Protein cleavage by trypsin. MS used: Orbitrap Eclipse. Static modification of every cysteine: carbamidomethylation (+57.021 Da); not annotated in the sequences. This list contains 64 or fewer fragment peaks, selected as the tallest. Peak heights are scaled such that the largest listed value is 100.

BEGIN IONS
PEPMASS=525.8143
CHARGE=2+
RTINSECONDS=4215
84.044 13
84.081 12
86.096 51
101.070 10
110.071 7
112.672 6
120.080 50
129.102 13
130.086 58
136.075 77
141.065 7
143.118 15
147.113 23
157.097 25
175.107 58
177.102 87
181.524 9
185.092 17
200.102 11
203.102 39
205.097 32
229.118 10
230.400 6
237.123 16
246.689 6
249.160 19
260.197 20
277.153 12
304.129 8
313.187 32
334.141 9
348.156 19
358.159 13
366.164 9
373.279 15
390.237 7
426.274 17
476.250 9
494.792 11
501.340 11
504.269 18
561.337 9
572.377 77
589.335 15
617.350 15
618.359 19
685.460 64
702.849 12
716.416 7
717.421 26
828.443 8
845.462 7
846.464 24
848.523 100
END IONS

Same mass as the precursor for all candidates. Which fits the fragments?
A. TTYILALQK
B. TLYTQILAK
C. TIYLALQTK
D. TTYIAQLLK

D: TTYIAQLLK. Matching the b and y ions to the spectrum gives 6 for A, 2 for B, 1 for C and 9 for D.

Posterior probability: 99%
Peak annotations:
84.04  imm(Q-NH3)
84.08  imm(K-NH3)
86.10  imm(L/I)
101.07  imm(Q)
129.10  y1-H2O
130.09  y1-NH3
136.08  imm(Y)
147.11  y1
175.11  a2
185.09  b2-H2O
200.10  int AQ
203.10  b2
249.16  int YI-CO
260.20  y2
277.15  int YI
313.19  int IAQ
348.16  b3-H2O
366.16  b3
373.28  y3
426.27  int IAQL
476.25  int YIAQ
501.34  y4
572.38  y5
685.46  y6
848.52  y7